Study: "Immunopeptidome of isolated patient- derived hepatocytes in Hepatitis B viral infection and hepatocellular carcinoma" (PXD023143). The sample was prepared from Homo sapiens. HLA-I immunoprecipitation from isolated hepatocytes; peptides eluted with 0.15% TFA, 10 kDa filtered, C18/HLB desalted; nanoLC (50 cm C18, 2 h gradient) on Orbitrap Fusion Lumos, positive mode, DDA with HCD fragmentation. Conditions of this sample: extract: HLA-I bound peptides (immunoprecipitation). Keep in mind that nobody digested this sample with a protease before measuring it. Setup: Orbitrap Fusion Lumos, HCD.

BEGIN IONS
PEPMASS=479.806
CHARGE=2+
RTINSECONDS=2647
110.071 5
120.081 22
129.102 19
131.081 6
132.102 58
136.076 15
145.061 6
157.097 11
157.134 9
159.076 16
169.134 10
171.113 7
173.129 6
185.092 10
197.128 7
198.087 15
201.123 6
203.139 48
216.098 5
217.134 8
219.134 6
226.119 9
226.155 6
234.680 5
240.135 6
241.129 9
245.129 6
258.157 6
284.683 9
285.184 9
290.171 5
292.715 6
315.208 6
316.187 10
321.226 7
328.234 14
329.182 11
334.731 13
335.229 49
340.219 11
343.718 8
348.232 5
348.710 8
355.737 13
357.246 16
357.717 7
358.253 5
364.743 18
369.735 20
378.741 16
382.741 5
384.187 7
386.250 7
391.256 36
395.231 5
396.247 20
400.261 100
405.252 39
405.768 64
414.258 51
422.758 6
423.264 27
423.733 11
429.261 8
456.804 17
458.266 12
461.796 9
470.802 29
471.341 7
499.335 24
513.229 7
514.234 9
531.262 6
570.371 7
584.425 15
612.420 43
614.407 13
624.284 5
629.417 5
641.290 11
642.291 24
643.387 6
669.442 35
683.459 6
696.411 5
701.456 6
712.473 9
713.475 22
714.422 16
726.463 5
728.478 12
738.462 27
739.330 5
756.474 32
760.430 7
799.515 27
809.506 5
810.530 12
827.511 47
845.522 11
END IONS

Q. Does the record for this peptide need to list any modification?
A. No reportable modification.

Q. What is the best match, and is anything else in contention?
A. TRKLLGSAL
Confidence in the match: 99%

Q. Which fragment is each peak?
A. 132.102: y1+, 203.139: y2+, 290.171: y3+, 701.456: y7+, 258.157: b2+, 386.250: b3+, 499.335: b4+, 612.420: b5+, 669.442: b6+, 756.474: b7+, 378.741: b7++, 827.511: b8+, 414.258: b8++, 329.182: y4-H2O+, 241.129: b2-NH3+, 738.462: b7-H2O+, 369.735: b7-H2O++, 809.506: b8-H2O+, 405.252: b8-H2O++, 358.253: a3+, 471.341: a4+, 584.425: a5+, 728.478: a7+, 799.515: a8+, 470.802: p-H2O++, 198.087: int GSA-H2O, 216.098: int GSA

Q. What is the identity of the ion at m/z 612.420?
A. For m/z 612.420, the assignment is b5+: the first 5 residues (TRKLL), charge 1+.

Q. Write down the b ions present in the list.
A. b2, b3, b4, b5, b6, b7 and b8.

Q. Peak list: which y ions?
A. y1, y2, y3 and y7.